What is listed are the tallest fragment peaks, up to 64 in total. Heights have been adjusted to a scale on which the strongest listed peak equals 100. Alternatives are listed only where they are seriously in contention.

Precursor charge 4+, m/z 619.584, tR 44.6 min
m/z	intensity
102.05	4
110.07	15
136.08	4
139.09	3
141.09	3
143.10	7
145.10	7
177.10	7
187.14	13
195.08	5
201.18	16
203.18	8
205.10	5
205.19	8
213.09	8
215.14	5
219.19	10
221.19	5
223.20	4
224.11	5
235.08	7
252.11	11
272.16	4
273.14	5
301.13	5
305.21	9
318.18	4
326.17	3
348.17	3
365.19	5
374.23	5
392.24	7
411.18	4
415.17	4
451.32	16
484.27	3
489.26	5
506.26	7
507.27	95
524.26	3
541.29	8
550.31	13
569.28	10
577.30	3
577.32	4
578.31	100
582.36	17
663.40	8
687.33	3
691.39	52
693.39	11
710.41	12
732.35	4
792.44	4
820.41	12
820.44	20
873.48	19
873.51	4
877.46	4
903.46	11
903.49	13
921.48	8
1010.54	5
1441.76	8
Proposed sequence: [iTRAQ8plex]-SDALETLGFLNHYQMK[iTRAQ8plex]
Chance of being right: 0.99
Lower-ranked matches: none
Mods: an iTRAQ 8-plex tag on the N-terminus and an iTRAQ 8-plex tag on K16
Molecular formula: C97[13C]14H175N27[15N]2O32S
Theoretical neutral mass: 2474.3089 Da
Matched intensity: 71%
Organism: Felis catus
Neutral mass: 2474.307 Da
Assigned peaks: [(102.05, "E immonium"), (110.07, "H immonium"), (136.08, "Y immonium"), (177.10, "int(GF-28)"), (187.14, "int(TL-28)"), (205.10, "int(GF)"), (215.14, "int(TL)"), (224.11, "int(NH-28)"), (252.11, "int(NH)"), (272.16, "int(TLG)"), (273.14, "int(HY-28)"), (301.13, "int(HY)"), (318.18, "int(LGF)"), (392.24, "b1"), (415.17, "int(NHY)"), (451.32, "y1"), (489.26, "b2-18"), (507.27, "b2"), (550.31, "a3"), (578.31, "b3"), (582.36, "y2"), (663.40, "a4"), (691.39, "b4"), (693.39, "y3-17"), (710.41, "y3"), (820.44, "b5"), (873.48, "y4"), (903.46, "b6-18"), (921.48, "b6"), (1010.54, "y5"), (1441.76, "y9")]

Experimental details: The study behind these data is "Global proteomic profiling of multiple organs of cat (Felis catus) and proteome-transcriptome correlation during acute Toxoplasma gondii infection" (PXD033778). The sample originates from Felis catus. The sample: time: 7 days post-infection. Protease used: trypsin. Acquisition instrument: TripleTOF 5600.